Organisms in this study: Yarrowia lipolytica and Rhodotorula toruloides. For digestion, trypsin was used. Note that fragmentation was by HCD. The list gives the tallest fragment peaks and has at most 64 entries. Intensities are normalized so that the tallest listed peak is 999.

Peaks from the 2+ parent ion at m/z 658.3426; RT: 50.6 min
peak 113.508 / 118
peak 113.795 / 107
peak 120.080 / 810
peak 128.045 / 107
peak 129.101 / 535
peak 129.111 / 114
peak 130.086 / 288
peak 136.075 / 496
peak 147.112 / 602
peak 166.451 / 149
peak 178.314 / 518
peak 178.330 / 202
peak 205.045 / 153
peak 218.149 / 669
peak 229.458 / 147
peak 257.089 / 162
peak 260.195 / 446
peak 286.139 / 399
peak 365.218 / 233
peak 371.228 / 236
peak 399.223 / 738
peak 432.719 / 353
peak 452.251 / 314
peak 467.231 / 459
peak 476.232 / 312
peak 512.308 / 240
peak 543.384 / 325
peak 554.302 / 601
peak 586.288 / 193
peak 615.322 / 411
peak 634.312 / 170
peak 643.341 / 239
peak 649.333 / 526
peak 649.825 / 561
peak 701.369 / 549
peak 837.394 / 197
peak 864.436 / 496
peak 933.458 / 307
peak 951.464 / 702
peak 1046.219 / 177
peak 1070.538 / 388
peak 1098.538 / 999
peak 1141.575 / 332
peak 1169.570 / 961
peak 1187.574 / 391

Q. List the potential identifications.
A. RSPNVFYSFAK
Conf.: 0.99

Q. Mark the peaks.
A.
120.080 immonium F
129.101 y1-18
129.111 a1
130.086 y1-17
136.075 immonium Y
147.112 y1
218.149 y2
365.218 y3
432.719 b7(2+)
452.251 y4
467.231 b8-18(2+)
476.232 b8(2+)
554.302 b5
615.322 y5
649.333 precursor-18(2+)
649.825 precursor-17(2+)
701.369 b6
864.436 b7
933.458 b8-18
951.464 b8
1070.538 a9
1098.538 b9
1141.575 y10-18
1169.570 b10

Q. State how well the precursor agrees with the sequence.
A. We calculate m/z 658.3433, so the error is -1.1 ppm.

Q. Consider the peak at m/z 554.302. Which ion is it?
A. Peak at m/z 554.302, assigned b5: the first 5 residues (RSPNV), charge 1+.

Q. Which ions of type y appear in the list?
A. y1, y2, y3, y4 and y5.

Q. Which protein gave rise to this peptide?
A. NAD-dependent deacetylase sirtuin 1 (Rt10032_c06g2972, A0A511KGC1, Rhodotorula toruloides), residues 199 to 209; it is shared, with other genes numbering 3.